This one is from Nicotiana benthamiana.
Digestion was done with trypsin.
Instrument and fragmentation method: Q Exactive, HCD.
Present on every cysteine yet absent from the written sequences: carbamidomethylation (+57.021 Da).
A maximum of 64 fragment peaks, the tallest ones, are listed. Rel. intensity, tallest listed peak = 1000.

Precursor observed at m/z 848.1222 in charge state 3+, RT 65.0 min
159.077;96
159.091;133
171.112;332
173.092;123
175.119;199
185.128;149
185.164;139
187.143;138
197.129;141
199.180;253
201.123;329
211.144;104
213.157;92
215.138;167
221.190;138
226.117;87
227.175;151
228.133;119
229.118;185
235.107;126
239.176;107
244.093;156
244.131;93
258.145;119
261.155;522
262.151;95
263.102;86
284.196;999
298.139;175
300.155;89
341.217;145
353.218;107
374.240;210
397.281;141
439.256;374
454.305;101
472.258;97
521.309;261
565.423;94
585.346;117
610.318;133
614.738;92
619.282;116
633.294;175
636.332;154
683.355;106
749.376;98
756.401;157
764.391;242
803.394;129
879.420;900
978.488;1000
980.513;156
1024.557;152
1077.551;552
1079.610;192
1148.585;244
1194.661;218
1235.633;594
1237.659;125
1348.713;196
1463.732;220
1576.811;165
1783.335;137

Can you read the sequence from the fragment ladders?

From precursor m/z 848.1222 and charge 3+, the neutral mass comes to 2541.345 Da.

With water plus a proton (19.018) as the starting point, the y ladder from the C-terminus reads:
y2 261.155: +242.137 = a mass that would fit E + L/I, or K + N
y3 374.240: +113.085 = L/I
y4 521.309: +147.069 = F
y5 636.332: +115.023 = D
y6 764.391: +128.059 = Q
y7 879.420: +115.029 = D
y8 978.488: +99.068 = V
y9 1077.551: +99.063 = V
y10 1148.585: +71.034 = A
y11 1235.633: +87.048 = S
y12 1348.713: +113.080 = L/I
y13 1463.732: +115.019 = D
y14 1576.811: +113.079 = L/I
What remains between the final y ion and the whole peptide (MH+)? 965.54 = a stretch that the mass alone does not identify

Start at 1.007 (a proton) and follow the b series from the N-terminus:
b2 171.112: +170.105 = a mass that would fit A + V, or G + L/I
b3 284.196: +113.084 = L/I
b4 397.281: +113.085 = L/I
b5 454.305: +57.024 = G
b6 585.346: +131.041 = M
b8 756.401: +171.055 = a mass that would fit G + N
b 1079.610: +323.209 = a stretch that the mass alone does not identify

b 756.401 plus y 1576.811 differs from the neutral mass plus two protons by 210.15 = a mass that would fit L/I + P

That gives {170.105}LLGM{171.055}{210.15}LDLSAVVDQDFL{242.137}; these steps do not settle the rest. L stands for leucine or isoleucine, which have the same mass.

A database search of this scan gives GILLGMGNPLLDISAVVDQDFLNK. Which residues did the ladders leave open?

Gap 170.105 -> GI (170.106)
Gap 171.055 -> GN (171.064)
Gap 210.15 -> PL (210.137)
Gap 242.137 -> NK (242.138)
Peptide mass: 2541.351 Da (calculated).

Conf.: 99%
Peak assignments: SA internal 159.077, b2 171.112, IL-CO internal 199.180, IS internal 201.123, PL internal 211.144, IL internal 227.175, LN internal 228.133, LD internal 229.118, DF-CO internal 235.107, DQ internal 244.093, y2-NH3 244.131, SAV internal 258.145, y2 261.155, DF internal 263.102, b3 284.196, y3 374.240, b4 397.281, PLLD internal 439.256, b5 454.305, y4 521.309, b6 585.346, y5 636.332, b8 756.401, y6 764.391, y7 879.420, y8 978.488, y9 1077.551, b11 1079.610, y10 1148.585, b12 1194.661, y11 1235.633, y12 1348.713, y13 1463.732, y14 1576.811